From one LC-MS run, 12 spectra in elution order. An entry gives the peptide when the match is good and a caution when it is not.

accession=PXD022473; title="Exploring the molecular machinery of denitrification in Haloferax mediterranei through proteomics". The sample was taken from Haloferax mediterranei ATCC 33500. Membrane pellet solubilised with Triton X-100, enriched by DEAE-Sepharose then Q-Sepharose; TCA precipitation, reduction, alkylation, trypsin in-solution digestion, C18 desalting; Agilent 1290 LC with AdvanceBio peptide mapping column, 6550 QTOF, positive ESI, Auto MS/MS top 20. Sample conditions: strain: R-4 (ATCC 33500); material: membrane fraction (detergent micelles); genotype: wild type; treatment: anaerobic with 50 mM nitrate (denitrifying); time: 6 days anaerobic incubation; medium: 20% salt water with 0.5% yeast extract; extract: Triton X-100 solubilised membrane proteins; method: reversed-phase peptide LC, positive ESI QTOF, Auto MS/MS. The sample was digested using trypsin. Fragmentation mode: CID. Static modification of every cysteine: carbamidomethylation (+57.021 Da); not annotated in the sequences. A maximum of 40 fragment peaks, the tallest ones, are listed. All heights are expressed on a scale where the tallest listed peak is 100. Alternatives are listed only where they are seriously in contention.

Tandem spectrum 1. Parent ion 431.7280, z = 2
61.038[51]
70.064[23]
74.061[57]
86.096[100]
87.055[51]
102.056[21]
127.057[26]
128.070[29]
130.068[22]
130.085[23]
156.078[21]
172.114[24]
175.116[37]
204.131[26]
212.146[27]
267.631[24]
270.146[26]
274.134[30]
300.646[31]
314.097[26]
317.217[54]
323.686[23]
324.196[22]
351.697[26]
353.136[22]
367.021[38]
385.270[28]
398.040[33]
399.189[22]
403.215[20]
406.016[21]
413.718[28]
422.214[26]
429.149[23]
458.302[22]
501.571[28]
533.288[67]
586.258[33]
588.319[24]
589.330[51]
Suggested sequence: ESLSELGK
Estimated probability: 90%
Chemical formula: C36H63N9O15; Bond coverage: 3 of 7; Order not fixed by the main ion series: E1-L3, S4-E5, G7-K8
Marked peaks:
61.038[51] <none>
70.064[23] <none>
74.061[57] <none>
86.096[100] <L/I immonium>
87.055[51] <none>
102.056[21] <a1+>
127.057[26] <none>
128.070[29] <none>
130.068[22] <none>
130.085[23] <y1-NH3+>
156.078[21] <none>
172.114[24] <none>
175.116[37] <none>
204.131[26] <y2+>
212.146[27] <none>
267.631[24] <none>
270.146[26] <none>
274.134[30] <none>
300.646[31] <none>
314.097[26] <none>
317.217[54] <y3+>
323.686[23] <none>
324.196[22] <none>
351.697[26] <none>
353.136[22] <none>
367.021[38] <none>
385.270[28] <none>
398.040[33] <none>
399.189[22] <b4-H2O+>
403.215[20] <none>
406.016[21] <none>
413.718[28] <none>
422.214[26] <none>
429.149[23] <none>
458.302[22] <none>
501.571[28] <none>
533.288[67] <y5+>
586.258[33] <none>
588.319[24] <none>
589.330[51] <none>

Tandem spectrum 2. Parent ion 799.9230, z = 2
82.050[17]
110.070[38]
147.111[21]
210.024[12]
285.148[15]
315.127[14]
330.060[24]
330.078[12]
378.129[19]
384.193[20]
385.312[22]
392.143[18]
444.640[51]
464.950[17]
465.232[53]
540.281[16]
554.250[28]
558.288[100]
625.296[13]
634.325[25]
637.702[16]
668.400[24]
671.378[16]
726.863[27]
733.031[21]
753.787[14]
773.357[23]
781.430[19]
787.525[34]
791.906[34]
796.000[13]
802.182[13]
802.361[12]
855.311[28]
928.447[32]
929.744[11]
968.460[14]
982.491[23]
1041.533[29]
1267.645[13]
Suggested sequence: RTEYAAHVIPEGGAK
Estimated probability: 85%
Alternative assignments: other, probability 15%
Chemical formula: C70H111N21O22; Bond coverage: 4 of 14; Order not fixed by the main ion series: R1-V8, P10-E11, G12-A14
Marked peaks:
82.050[17] <none>
110.070[38] <H immonium>
147.111[21] <y1+>
210.024[12] <none>
285.148[15] <none>
315.127[14] <int. EGGA>
330.060[24] <none>
330.078[12] <none>
378.129[19] <none>
384.193[20] <none>
385.312[22] <none>
392.143[18] <none>
444.640[51] <none>
464.950[17] <none>
465.232[53] <none>
540.281[16] <y6-H2O+>
554.250[28] <none>
558.288[100] <y6+>
625.296[13] <none>
634.325[25] <b11++>
637.702[16] <none>
668.400[24] <none>
671.378[16] <y7+>
726.863[27] <b14++>
733.031[21] <none>
753.787[14] <none>
773.357[23] <none>
781.430[19] <none>
787.525[34] <none>
791.906[34] <none>
796.000[13] <none>
802.182[13] <none>
802.361[12] <none>
855.311[28] <none>
928.447[32] <b8+>
929.744[11] <none>
968.460[14] <none>
982.491[23] <none>
1041.533[29] <b9+>
1267.645[13] <b11+>

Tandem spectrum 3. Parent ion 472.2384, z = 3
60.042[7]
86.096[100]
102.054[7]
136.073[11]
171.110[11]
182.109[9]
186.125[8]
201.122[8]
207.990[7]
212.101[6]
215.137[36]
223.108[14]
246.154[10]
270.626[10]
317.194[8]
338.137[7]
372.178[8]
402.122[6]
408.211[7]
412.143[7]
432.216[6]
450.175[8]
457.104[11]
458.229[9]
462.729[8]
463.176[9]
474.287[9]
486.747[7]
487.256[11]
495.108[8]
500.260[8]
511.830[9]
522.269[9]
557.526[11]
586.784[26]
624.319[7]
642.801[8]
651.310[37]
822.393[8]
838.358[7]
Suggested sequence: LEEAHEELFAAR
Estimated probability: 99%
Chemical formula: C62H95N17O21; Bond coverage: 7 of 11; Order not fixed by the main ion series: H5-E7, L8-F9, A11-R12
Marked peaks:
60.042[7] <none>
86.096[100] <L/I immonium>
102.054[7] <E immonium>
136.073[11] <none>
171.110[11] <none>
182.109[9] <none>
186.125[8] <none>
201.122[8] <none>
207.990[7] <none>
212.101[6] <none>
215.137[36] <a2+>
223.108[14] <none>
246.154[10] <y2+>
270.626[10] <none>
317.194[8] <y3+>
338.137[7] <none>
372.178[8] <b3+>
402.122[6] <none>
408.211[7] <none>
412.143[7] <none>
432.216[6] <none>
450.175[8] <none>
457.104[11] <none>
458.229[9] <none>
462.729[8] <none>
463.176[9] <none>
474.287[9] <none>
486.747[7] <y8++>
487.256[11] <none>
495.108[8] <none>
500.260[8] <none>
511.830[9] <none>
522.269[9] <y9++>
557.526[11] <none>
586.784[26] <y10++>
624.319[7] <none>
642.801[8] <y11-NH3++>
651.310[37] <y11++>
822.393[8] <none>
838.358[7] <b7+>

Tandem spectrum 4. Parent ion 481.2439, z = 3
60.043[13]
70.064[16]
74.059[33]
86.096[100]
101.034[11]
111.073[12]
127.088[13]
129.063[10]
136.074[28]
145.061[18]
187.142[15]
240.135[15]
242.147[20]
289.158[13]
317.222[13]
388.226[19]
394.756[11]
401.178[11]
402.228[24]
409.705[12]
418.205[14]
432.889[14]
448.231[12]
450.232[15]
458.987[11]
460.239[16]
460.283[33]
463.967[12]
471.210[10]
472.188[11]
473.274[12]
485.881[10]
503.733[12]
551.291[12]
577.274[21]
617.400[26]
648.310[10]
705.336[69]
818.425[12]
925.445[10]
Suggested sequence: GALGEAAYGTYGGVR
Estimated probability: 90%
Chemical formula: C63H96N18O21; Bond coverage: 4 of 14; Order not fixed by the main ion series: G1-A2, G4-T10, G12-R15
Marked peaks:
60.043[13] <none>
70.064[16] <none>
74.059[33] <T immonium>
86.096[100] <L/I immonium>
101.034[11] <none>
111.073[12] <none>
127.088[13] <none>
129.063[10] <b2+>
136.074[28] <Y immonium>
145.061[18] <none>
187.142[15] <none>
240.135[15] <none>
242.147[20] <b3+>
289.158[13] <none>
317.222[13] <none>
388.226[19] <y4+>
394.756[11] <none>
401.178[11] <none>
402.228[24] <none>
409.705[12] <none>
418.205[14] <none>
432.889[14] <none>
448.231[12] <none>
450.232[15] <none>
458.987[11] <none>
460.239[16] <none>
460.283[33] <none>
463.967[12] <none>
471.210[10] <none>
472.188[11] <none>
473.274[12] <none>
485.881[10] <none>
503.733[12] <none>
551.291[12] <y5+>
577.274[21] <none>
617.400[26] <none>
648.310[10] <y13-H2O++>
705.336[69] <none>
818.425[12] <none>
925.445[10] <y9-H2O+>

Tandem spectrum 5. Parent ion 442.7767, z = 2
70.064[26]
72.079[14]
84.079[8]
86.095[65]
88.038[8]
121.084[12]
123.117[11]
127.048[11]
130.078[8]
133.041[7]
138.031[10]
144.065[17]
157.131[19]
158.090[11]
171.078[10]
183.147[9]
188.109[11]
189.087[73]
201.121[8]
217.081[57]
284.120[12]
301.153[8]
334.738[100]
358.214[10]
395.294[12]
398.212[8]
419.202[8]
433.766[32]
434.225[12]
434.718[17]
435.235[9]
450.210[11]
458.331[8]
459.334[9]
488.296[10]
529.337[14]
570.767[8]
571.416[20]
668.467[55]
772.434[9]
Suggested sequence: DTPIVLVK
Estimated probability: 85%
Alternative assignments: other, probability 15%
Chemical formula: C41H73N9O12; Bond coverage: 3 of 7; Order not fixed by the main ion series: D1-T2, V5-K8
Marked peaks:
70.064[26] <P immonium>
72.079[14] <V immonium>
84.079[8] <K-NH3 immonium>
86.095[65] <L/I immonium>
88.038[8] <a1+>
121.084[12] <none>
123.117[11] <none>
127.048[11] <none>
130.078[8] <none>
133.041[7] <none>
138.031[10] <none>
144.065[17] <none>
157.131[19] <none>
158.090[11] <none>
171.078[10] <none>
183.147[9] <none>
188.109[11] <none>
189.087[73] <a2+>
201.121[8] <none>
217.081[57] <b2+>
284.120[12] <none>
301.153[8] <none>
334.738[100] <y6++>
358.214[10] <none>
395.294[12] <none>
398.212[8] <none>
419.202[8] <none>
433.766[32] <precursor-H2O++>
434.225[12] <none>
434.718[17] <none>
435.235[9] <none>
450.210[11] <none>
458.331[8] <y4+>
459.334[9] <none>
488.296[10] <none>
529.337[14] <none>
570.767[8] <none>
571.416[20] <y5+>
668.467[55] <y6+>
772.434[9] <none>

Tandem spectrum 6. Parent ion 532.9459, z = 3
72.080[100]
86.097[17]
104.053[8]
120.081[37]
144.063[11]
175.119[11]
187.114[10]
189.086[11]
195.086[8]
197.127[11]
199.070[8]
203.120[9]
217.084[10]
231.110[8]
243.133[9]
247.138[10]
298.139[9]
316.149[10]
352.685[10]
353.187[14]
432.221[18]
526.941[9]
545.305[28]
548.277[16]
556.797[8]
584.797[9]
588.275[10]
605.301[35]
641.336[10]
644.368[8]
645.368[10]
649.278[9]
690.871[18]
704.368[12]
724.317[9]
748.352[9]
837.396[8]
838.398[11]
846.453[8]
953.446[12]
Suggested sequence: DTVIGHGAAMVLQER
Estimated probability: 99%
Chemical formula: C67H113N21O22S; Bond coverage: 8 of 14; Order not fixed by the main ion series: D1-T2, G5-A8, A9-M10, Q13-E14
Marked peaks:
72.080[100] <V immonium>
86.097[17] <L/I immonium>
104.053[8] <M immonium>
120.081[37] <none>
144.063[11] <none>
175.119[11] <y1+>
187.114[10] <none>
189.086[11] <a2+>
195.086[8] <int. GH>
197.127[11] <none>
199.070[8] <b2-H2O+>
203.120[9] <none>
217.084[10] <b2+>
231.110[8] <none>
243.133[9] <none>
247.138[10] <none>
298.139[9] <b3-H2O+>
316.149[10] <b3+>
352.685[10] <none>
353.187[14] <none>
432.221[18] <y3+>
526.941[9] <precursor-H2O+++>
545.305[28] <y4+>
548.277[16] <none>
556.797[8] <none>
584.797[9] <y11++>
588.275[10] <none>
605.301[35] <b6-H2O+>
641.336[10] <y12++>
644.368[8] <y5+>
645.368[10] <none>
649.278[9] <none>
690.871[18] <y13++>
704.368[12] <none>
724.317[9] <none>
748.352[9] <none>
837.396[8] <none>
838.398[11] <none>
846.453[8] <y7+>
953.446[12] <b10+>

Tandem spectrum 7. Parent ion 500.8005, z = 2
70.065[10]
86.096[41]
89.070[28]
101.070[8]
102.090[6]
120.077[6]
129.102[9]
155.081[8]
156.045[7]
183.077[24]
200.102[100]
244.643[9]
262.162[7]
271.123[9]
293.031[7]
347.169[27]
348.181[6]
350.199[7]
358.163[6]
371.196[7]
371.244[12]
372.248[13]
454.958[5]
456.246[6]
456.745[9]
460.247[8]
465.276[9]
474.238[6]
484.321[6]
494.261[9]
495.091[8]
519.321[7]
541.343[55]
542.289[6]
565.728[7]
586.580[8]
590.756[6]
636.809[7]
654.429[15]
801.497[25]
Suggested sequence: AQFIGIPVR
Estimated probability: 99%
Chemical formula: C47H77N13O11; Bond coverage: 6 of 8; Order not fixed by the main ion series: P7-R9
Marked peaks:
70.065[10] <P immonium>
86.096[41] <L/I immonium>
89.070[28] <none>
101.070[8] <Q immonium>
102.090[6] <none>
120.077[6] <F immonium>
129.102[9] <none>
155.081[8] <none>
156.045[7] <none>
183.077[24] <b2-NH3+>
200.102[100] <b2+>
244.643[9] <none>
262.162[7] <none>
271.123[9] <none>
293.031[7] <none>
347.169[27] <b3+>
348.181[6] <none>
350.199[7] <none>
358.163[6] <none>
371.196[7] <none>
371.244[12] <y3+>
372.248[13] <none>
454.958[5] <none>
456.246[6] <none>
456.745[9] <none>
460.247[8] <b4+>
465.276[9] <y8++>
474.238[6] <none>
484.321[6] <y4+>
494.261[9] <none>
495.091[8] <none>
519.321[7] <none>
541.343[55] <y5+>
542.289[6] <none>
565.728[7] <none>
586.580[8] <none>
590.756[6] <none>
636.809[7] <none>
654.429[15] <y6+>
801.497[25] <y7+>

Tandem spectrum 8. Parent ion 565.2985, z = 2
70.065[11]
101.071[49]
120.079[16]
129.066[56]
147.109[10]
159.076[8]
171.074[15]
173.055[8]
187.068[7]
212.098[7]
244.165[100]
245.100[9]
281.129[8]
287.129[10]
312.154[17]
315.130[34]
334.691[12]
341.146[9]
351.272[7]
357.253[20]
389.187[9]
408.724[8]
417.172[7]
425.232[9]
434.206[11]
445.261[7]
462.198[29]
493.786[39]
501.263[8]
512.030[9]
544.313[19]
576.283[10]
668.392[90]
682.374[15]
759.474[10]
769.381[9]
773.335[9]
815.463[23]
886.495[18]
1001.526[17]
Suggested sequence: GADAFPDVIPK
Estimated probability: 99%
Chemical formula: C52H80N12O16; Bond coverage: 6 of 10; Order not fixed by the main ion series: G1-A2, P6-V8, P10-K11
Marked peaks:
70.065[11] <P immonium>
101.071[49] <a2+>
120.079[16] <F immonium>
129.066[56] <b2+>
147.109[10] <none>
159.076[8] <none>
171.074[15] <none>
173.055[8] <none>
187.068[7] <none>
212.098[7] <none>
244.165[100] <y2+>
245.100[9] <none>
281.129[8] <none>
287.129[10] <none>
312.154[17] <int. PDV>
315.130[34] <b4+>
334.691[12] <none>
341.146[9] <none>
351.272[7] <none>
357.253[20] <y3+>
389.187[9] <none>
408.724[8] <none>
417.172[7] <none>
425.232[9] <none>
434.206[11] <none>
445.261[7] <none>
462.198[29] <b5+>
493.786[39] <none>
501.263[8] <y9++>
512.030[9] <none>
544.313[19] <none>
576.283[10] <none>
668.392[90] <y6+>
682.374[15] <none>
759.474[10] <none>
769.381[9] <none>
773.335[9] <b8+>
815.463[23] <y7+>
886.495[18] <y8+>
1001.526[17] <y9+>

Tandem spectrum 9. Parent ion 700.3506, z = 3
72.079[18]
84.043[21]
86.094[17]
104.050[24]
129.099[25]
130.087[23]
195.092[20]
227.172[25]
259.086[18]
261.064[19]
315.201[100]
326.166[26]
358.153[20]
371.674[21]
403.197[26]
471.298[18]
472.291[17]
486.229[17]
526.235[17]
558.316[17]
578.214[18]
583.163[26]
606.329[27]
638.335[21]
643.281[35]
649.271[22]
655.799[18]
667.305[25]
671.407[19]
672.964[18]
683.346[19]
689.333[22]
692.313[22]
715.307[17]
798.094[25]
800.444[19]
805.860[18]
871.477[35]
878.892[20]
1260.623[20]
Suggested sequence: GHVADYPVEEMAEISGVPAK
Estimated probability: 90%
Chemical formula: C92H143N23O31S; Bond coverage: 8 of 19; Order not fixed by the main ion series: G1-Y6, P7-V8, E9-M11, G16-V17, P18-K20
Marked peaks:
72.079[18] <V immonium>
84.043[21] <E-H2O immonium>
86.094[17] <L/I immonium>
104.050[24] <M immonium>
129.099[25] <none>
130.087[23] <y1-NH3+>
195.092[20] <none>
227.172[25] <none>
259.086[18] <none>
261.064[19] <none>
315.201[100] <y3+>
326.166[26] <none>
358.153[20] <none>
371.674[21] <none>
403.197[26] <none>
471.298[18] <y5+>
472.291[17] <none>
486.229[17] <none>
526.235[17] <none>
558.316[17] <y6+>
578.214[18] <none>
583.163[26] <none>
606.329[27] <none>
638.335[21] <none>
643.281[35] <b6+>
649.271[22] <none>
655.799[18] <none>
667.305[25] <none>
671.407[19] <y7+>
672.964[18] <none>
683.346[19] <none>
689.333[22] <none>
692.313[22] <none>
715.307[17] <none>
798.094[25] <none>
800.444[19] <y8+>
805.860[18] <b15-H2O++>
871.477[35] <y9+>
878.892[20] <none>
1260.623[20] <y12+>

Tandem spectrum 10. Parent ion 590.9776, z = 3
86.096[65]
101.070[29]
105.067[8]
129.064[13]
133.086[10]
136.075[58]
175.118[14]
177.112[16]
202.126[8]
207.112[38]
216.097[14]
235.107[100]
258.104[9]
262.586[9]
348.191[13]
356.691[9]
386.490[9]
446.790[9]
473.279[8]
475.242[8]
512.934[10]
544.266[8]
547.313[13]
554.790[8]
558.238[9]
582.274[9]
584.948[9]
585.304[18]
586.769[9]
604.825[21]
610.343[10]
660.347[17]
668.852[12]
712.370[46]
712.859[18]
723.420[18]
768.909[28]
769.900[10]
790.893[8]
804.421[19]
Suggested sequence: YALSQDGAEIIHNALR
Estimated probability: 99%
Chemical formula: C77H123N23O25; Bond coverage: 10 of 15; Order not fixed by the main ion series: G7-I10, N13-L15
Marked peaks:
86.096[65] <L/I immonium>
101.070[29] <Q immonium>
105.067[8] <none>
129.064[13] <int. GA>
133.086[10] <none>
136.075[58] <Y immonium>
175.118[14] <y1+>
177.112[16] <none>
202.126[8] <none>
207.112[38] <a2+>
216.097[14] <int. SQ>
235.107[100] <b2+>
258.104[9] <none>
262.586[9] <none>
348.191[13] <b3+>
356.691[9] <none>
386.490[9] <none>
446.790[9] <none>
473.279[8] <y4+>
475.242[8] <none>
512.934[10] <none>
544.266[8] <none>
547.313[13] <y10++>
554.790[8] <none>
558.238[9] <none>
582.274[9] <none>
584.948[9] <none>
585.304[18] <precursor-NH3+++>
586.769[9] <none>
604.825[21] <y11++>
610.343[10] <y5+>
660.347[17] <y12-NH3++>
668.852[12] <y12++>
712.370[46] <y13++>
712.859[18] <none>
723.420[18] <y6+>
768.909[28] <y14++>
769.900[10] <none>
790.893[8] <none>
804.421[19] <y15++>

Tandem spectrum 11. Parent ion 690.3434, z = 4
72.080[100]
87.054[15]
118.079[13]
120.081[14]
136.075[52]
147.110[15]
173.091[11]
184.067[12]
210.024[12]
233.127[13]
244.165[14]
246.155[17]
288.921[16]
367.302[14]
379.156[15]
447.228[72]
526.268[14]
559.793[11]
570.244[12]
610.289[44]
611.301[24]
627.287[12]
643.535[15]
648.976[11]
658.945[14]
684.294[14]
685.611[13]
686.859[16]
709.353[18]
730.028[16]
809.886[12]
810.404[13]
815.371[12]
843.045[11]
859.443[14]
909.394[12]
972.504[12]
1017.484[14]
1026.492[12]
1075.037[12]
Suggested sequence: MLNNNLDPEVAERPEDLVVYGGTGR
Estimated probability: 60%
Alternative assignments: other, probability 40%
Marked peaks:
72.080[100] <V immonium>
87.054[15] <N immonium>
118.079[13] <none>
120.081[14] <none>
136.075[52] <Y immonium>
147.110[15] <none>
173.091[11] <none>
184.067[12] <none>
210.024[12] <none>
233.127[13] <none>
244.165[14] <none>
246.155[17] <none>
288.921[16] <none>
367.302[14] <none>
379.156[15] <none>
447.228[72] <y5+>
526.268[14] <none>
559.793[11] <none>
570.244[12] <b5-NH3+>
610.289[44] <y6+>
611.301[24] <none>
627.287[12] <none>
643.535[15] <none>
648.976[11] <none>
658.945[14] <none>
684.294[14] <none>
685.611[13] <none>
686.859[16] <none>
709.353[18] <y7+>
730.028[16] <none>
809.886[12] <none>
810.404[13] <none>
815.371[12] <b7+>
843.045[11] <none>
859.443[14] <y16++>
909.394[12] <none>
972.504[12] <y18++>
1017.484[14] <none>
1026.492[12] <none>
1075.037[12] <b19++>

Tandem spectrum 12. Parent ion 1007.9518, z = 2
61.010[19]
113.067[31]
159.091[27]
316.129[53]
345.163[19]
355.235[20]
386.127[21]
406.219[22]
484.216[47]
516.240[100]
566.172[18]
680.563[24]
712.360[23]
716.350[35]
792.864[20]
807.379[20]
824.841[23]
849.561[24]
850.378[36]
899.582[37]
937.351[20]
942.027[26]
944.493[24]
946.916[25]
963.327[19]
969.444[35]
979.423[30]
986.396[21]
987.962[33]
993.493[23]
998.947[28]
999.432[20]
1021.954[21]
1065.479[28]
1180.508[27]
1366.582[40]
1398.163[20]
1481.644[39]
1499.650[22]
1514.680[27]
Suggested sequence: WESVFWDGYESLPDER
Estimated probability: 90%
Chemical formula: C93H123N21O30; Bond coverage: 6 of 15; Order not fixed by the main ion series: W1-E2, S3-F5, G8-E10, S11-L12, P13-R16
Marked peaks:
61.010[19] <none>
113.067[31] <none>
159.091[27] <W immonium>
316.129[53] <b2+>
345.163[19] <none>
355.235[20] <none>
386.127[21] <none>
406.219[22] <none>
484.216[47] <b4-H2O+>
516.240[100] <y4+>
566.172[18] <none>
680.563[24] <none>
712.360[23] <none>
716.350[35] <y6+>
792.864[20] <none>
807.379[20] <none>
824.841[23] <none>
849.561[24] <none>
850.378[36] <y14++>
899.582[37] <none>
937.351[20] <none>
942.027[26] <none>
944.493[24] <none>
946.916[25] <none>
963.327[19] <none>
969.444[35] <none>
979.423[30] <none>
986.396[21] <none>
987.962[33] <none>
993.493[23] <none>
998.947[28] <precursor-H2O++>
999.432[20] <precursor-NH3++>
1021.954[21] <none>
1065.479[28] <y9+>
1180.508[27] <y10+>
1366.582[40] <y11+>
1398.163[20] <none>
1481.644[39] <b12-H2O+>
1499.650[22] <b12+>
1514.680[27] <none>